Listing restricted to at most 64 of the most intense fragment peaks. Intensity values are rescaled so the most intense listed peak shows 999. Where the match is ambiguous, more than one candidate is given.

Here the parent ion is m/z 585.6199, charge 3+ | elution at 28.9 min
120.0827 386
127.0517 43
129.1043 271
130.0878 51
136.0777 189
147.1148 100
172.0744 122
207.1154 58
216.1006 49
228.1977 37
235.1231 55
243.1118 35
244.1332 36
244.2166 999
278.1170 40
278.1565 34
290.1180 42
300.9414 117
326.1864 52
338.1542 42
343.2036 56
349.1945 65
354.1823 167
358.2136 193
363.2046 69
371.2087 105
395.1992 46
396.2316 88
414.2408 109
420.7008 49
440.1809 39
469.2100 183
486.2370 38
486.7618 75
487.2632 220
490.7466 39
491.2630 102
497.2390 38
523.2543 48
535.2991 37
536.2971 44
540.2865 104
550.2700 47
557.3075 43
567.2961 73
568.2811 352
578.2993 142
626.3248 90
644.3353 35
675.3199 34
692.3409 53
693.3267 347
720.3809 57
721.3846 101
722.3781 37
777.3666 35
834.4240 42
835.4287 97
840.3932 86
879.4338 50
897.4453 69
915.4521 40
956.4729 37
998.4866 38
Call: EAVKESPSSFN[Deamidated]SQTSR (fairly confident, 90%)
Theoretical neutral mass: 1753.8119 Da; Error: +14.8 ppm; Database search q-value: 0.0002; Order not fixed by the main ion series: E1-E5, P7-S9, T14-R16
Ions assigned: imm F 120.0827, y6 693.3267, y5 578.2993, y4 491.2630, b6-H2O 626.3248, y7 840.3932, y3 363.2046, b9-H2O 897.4453, y7(2+) 420.7008, b10-NH3(2+) 523.2543, b5 557.3075, b9 915.4521, b6 644.3353, y6-H2O 675.3199

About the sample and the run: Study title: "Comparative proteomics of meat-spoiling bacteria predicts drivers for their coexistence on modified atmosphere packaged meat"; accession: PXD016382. Sample details: material: bacterial cells; medium: meat simulation medium; time: exponential growth phase. Enzyme used for proteolysis: trypsin. Fragmentation by HCD; spectra measured on Q Exactive HF-X.